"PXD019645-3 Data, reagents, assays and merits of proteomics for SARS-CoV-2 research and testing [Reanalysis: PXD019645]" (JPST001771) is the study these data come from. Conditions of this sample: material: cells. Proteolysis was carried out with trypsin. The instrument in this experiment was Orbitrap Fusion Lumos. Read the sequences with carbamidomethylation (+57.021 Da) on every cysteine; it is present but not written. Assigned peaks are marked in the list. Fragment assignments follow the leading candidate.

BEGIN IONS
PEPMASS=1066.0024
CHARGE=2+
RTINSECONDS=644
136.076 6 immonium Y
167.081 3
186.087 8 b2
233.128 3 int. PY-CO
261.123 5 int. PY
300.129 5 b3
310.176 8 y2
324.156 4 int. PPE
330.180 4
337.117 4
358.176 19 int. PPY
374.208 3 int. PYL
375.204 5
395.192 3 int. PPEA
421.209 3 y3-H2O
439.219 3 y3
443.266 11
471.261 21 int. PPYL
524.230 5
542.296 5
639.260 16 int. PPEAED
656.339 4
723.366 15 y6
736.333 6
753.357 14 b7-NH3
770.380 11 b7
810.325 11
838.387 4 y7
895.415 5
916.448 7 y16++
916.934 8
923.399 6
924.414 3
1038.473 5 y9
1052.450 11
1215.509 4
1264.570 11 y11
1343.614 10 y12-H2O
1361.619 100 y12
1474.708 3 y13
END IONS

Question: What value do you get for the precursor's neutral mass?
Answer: A neutral mass of 2129.990 Da follows from (m/z − 1.00728) × 2.

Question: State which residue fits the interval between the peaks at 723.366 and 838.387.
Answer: Observed 115.021, residue mass 115.027, matched to aspartate (D).

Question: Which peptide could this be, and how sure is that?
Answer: ANNPPYLPPEAEDGNIEYK (confidence 0.99)

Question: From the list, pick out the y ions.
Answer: y2, y3, y6, y7, y9, y11, y12, y13 and y16.